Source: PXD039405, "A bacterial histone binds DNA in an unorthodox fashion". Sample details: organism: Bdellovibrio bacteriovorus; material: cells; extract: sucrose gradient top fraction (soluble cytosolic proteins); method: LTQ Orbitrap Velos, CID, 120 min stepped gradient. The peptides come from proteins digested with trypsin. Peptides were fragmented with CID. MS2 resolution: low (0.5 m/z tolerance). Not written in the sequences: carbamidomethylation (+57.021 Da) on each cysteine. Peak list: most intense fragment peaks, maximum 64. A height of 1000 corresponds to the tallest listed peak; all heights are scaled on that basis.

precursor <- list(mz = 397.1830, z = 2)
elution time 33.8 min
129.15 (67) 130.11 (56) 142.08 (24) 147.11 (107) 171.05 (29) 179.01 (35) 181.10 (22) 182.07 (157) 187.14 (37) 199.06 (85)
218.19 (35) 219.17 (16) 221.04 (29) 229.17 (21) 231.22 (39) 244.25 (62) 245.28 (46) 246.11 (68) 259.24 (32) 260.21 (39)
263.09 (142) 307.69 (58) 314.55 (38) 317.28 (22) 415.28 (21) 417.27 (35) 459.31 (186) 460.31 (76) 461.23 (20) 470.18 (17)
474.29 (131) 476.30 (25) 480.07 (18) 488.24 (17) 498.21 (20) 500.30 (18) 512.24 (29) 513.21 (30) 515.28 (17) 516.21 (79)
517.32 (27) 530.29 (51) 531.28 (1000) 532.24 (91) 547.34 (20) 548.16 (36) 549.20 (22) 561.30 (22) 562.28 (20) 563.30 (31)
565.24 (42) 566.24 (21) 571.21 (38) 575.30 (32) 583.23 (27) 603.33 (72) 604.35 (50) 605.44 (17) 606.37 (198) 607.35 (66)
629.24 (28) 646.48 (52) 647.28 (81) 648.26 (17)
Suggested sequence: DM[+15.9949]GPVMK
Estimated probability: 99%
Modified residues: oxidation on M2
Elemental formula: C32H56N8O11S2
Theoretical neutral mass: 792.3510 Da
Backbone bonds with an ion: 4 of 6
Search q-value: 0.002
Marked peaks: y1 (147.11), y4 (474.29), y5 (531.28), b2 (263.09), b5 (516.21), b6 (647.28), y1-H2O (129.15), b5-H2O (498.21), b6-H2O (629.24), b5 iso1 (517.32), y5 iso1 (532.24), b6 iso1 (648.26)